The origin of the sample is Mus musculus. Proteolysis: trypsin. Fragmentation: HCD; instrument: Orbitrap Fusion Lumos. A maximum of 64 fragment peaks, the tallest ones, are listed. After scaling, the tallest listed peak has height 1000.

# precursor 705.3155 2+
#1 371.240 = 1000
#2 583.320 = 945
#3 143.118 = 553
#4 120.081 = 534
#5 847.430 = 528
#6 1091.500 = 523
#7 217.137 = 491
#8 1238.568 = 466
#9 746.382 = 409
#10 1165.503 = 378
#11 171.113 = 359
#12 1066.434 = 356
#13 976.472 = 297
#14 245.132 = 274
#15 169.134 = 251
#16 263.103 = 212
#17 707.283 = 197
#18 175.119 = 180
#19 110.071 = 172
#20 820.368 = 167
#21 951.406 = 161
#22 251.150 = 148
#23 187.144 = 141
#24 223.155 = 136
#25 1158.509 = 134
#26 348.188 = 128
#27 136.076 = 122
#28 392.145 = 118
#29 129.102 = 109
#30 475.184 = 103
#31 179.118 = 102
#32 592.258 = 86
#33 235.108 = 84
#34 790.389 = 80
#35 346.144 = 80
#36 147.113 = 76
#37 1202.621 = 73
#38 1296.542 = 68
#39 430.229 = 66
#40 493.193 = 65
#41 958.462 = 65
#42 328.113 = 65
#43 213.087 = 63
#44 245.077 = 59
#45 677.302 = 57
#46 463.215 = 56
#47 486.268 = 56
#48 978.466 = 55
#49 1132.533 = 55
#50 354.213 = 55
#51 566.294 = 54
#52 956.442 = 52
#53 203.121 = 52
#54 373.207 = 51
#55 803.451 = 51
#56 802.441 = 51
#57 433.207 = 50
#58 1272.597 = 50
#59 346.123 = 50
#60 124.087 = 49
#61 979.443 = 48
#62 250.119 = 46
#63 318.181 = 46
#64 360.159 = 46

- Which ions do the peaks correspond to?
  147.113 y_1 +K, 348.188 y_4 +GSG, 463.215 y_5 +D, 592.258 y_6 +E, 707.283 y_7 +D, 820.368 y_8 +L, 951.406 y_9 +M, 1066.434 y_10 +D, 1165.503 y_11 +V, 1296.542 y_12 +M, 245.132 b_2 +IM, 129.102 y_1-H2O, 217.137 a_2, 346.144 internal-MVD, 360.159 internal-DML, 475.184 internal-DMLD

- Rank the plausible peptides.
  IMVDMLDEDGSGK - secure
Another precursor seems to contribute: AVFDETYPDPVR/2 at m/z 704.84, with 171.113 b_2, 175.119 y_1, 318.181 b_3, 371.240 y_3, 433.207 b_4, 486.268 y_4, 583.320 y_5, 746.382 y_6, 847.430 y_7, 976.472 y_8, 1091.500 y_9, 1238.568 y_10